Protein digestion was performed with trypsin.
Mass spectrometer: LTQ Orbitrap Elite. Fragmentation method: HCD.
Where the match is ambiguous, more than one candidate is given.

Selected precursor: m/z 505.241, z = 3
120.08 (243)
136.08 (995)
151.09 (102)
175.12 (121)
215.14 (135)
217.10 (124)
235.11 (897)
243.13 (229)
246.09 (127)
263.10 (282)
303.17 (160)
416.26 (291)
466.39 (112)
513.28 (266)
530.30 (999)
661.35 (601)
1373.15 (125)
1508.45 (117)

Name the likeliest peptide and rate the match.
DFLEANYMNLQR
Certainty: 0.99

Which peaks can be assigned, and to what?
120.08 [imm(F)], 136.08 [imm(Y)], 175.12 [y(1)], 215.14 [internal LE-28], 235.11 [a(2)], 243.13 [internal LE], 263.10 [b(2)], 303.17 [y(2)], 416.26 [y(3)], 513.28 [y(4)-17], 530.30 [y(4)], 661.35 [y(5)]

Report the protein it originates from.
Complement C3 (C3, P01024), residues 1174 to 1185.

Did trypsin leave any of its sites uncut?
None.

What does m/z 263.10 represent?
The ion observed at m/z 263.10 is b(2). It represents the first 2 residues (DF), charge 1+.